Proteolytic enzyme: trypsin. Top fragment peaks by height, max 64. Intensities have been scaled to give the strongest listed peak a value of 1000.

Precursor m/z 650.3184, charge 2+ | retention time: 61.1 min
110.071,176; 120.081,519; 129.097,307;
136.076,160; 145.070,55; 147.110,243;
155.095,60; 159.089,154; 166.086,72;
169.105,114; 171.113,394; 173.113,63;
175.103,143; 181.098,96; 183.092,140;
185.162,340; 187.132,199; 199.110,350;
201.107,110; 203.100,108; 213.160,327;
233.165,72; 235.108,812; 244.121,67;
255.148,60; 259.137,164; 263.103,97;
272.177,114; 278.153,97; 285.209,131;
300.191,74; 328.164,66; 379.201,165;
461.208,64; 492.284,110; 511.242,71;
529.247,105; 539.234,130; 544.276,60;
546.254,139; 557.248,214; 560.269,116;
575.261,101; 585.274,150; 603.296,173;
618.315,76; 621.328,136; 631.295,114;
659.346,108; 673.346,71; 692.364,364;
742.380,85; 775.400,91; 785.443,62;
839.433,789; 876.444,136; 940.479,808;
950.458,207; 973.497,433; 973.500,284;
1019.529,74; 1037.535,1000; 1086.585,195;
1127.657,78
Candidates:
- DFPTFAELTMK, 0.99
Mods: none
Calculated mass: 1298.6217 Da
Precursor error: +0.4 ppm
Bond coverage: 9 of 10
Order not shown by the fragments: D1-F2
Identified fragments: {"y1": 147.110, "y2": 278.153, "y3": 379.201, "y4": 492.284, "y5": 621.328, "y6": 692.364, "y7": 839.433, "y8": 940.479, "y9": 1037.535, "b2": 263.103, "b4": 461.208, "y9-H2O": 1019.529, "a2": 235.108, "int. PTFAE": 546.254, "imm F": 120.081}